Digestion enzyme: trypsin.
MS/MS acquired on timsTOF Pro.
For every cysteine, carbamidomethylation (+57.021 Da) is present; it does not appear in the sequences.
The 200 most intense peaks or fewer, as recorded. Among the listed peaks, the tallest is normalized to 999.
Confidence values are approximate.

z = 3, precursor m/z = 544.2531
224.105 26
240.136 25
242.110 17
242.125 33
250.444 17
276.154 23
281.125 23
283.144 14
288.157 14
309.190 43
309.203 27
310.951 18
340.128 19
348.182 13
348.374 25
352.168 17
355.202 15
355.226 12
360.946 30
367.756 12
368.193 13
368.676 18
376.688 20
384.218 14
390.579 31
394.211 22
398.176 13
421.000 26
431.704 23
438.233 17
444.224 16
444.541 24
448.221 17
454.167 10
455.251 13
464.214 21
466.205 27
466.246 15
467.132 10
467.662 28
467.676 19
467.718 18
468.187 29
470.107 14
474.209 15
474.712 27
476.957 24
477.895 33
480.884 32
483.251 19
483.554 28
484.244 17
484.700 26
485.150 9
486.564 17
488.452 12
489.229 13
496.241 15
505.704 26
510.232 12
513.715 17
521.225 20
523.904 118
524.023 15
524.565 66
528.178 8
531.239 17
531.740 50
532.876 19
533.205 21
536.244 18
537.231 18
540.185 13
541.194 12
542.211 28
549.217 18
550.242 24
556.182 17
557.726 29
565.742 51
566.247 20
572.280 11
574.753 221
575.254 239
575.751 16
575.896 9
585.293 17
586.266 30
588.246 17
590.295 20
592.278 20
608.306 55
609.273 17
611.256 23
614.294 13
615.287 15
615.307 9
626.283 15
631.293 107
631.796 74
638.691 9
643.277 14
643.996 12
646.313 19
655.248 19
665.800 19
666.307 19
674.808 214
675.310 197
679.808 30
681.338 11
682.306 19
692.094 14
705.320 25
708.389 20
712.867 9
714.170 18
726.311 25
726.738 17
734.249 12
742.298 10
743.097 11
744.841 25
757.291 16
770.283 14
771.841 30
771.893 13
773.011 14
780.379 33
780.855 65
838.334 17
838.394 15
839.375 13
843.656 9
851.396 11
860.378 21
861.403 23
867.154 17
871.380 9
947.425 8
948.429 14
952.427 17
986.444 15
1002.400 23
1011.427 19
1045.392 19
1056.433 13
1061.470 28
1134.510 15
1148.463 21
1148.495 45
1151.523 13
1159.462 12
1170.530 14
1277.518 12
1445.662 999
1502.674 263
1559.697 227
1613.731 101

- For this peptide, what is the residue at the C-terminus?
  K (lysine).

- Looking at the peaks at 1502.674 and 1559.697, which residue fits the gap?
  The gap amounts to 57.023; the matching residue is glycine (G) at residue mass 57.021.

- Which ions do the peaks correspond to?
  - y2 +EK, 276.154
- y5 +NFA, 608.306
- y7 +HD, 860.378
- y8 +S, 947.425
- y8++, 474.209
- y9 +N, 1061.470
- y9++, 531.239
- y10 +S, 1148.495
- y10++, 574.753
- y11++ +I, 631.293
- y12++ +S, 674.808
- y13 +P, 1445.662
- y14 +G, 1502.674
- y15 +G, 1559.697
- b4, 283.144
- b6 +SI, 483.251
- y5-H2O, 590.295
- y6-H2O, 705.320
- y10-H2O++, 565.742
- y12-H2O++, 665.800
- y15-NH3++, 771.841
- b5-H2O, 352.168
- internal SIS, 288.157
- internal NSHD, 454.167
- y10-H2O++ isotope, 566.247
- y10++ isotope, 575.254
- y10++ 2nd isotope, 575.751
- y11++ isotope, 631.796
- y12-H2O++ isotope, 666.307
- y12++ isotope, 675.310

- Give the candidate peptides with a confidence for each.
  AGGPSISNSHDNFAEK (firm, 99%)